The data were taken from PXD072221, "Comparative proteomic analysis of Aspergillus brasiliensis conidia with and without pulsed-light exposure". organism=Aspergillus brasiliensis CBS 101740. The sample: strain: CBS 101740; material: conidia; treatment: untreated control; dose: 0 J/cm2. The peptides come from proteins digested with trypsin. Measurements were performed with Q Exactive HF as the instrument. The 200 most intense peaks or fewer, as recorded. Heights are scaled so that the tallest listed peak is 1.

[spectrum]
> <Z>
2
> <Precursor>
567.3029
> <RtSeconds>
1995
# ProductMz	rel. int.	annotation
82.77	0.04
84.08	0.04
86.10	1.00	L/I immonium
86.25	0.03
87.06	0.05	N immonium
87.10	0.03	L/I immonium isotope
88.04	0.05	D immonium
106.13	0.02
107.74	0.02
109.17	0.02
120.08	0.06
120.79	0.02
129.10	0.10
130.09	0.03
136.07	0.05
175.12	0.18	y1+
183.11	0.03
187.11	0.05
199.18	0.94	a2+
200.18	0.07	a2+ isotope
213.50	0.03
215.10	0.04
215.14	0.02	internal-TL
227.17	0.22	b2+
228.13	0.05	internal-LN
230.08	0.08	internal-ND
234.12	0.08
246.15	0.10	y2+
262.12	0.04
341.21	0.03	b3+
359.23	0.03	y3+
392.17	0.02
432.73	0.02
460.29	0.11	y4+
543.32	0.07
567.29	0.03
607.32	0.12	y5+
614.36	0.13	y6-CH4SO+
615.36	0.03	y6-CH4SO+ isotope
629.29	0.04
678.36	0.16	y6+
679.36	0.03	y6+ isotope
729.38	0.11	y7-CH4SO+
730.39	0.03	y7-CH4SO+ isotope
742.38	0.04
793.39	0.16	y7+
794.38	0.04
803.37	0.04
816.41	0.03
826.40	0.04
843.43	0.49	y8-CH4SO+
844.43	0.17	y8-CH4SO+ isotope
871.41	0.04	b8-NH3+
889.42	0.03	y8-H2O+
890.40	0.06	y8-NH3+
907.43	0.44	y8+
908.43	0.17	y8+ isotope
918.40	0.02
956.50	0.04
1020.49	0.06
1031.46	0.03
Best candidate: LLNDAM[+15.9949]TLAR
Match confidence: firm
PTMs: oxidation on M6
Formula: C47H84N14O16S
Cleavages seen: 8 of 9
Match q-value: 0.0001
From protein: Uncharacterized protein (ASPBRDRAFT_119451, A0A1L9USW0)
Protein positions: 148-157
Taxon: Aspergillus brasiliensis
Observed mass: 1132.591 Da
Order taken from the database: none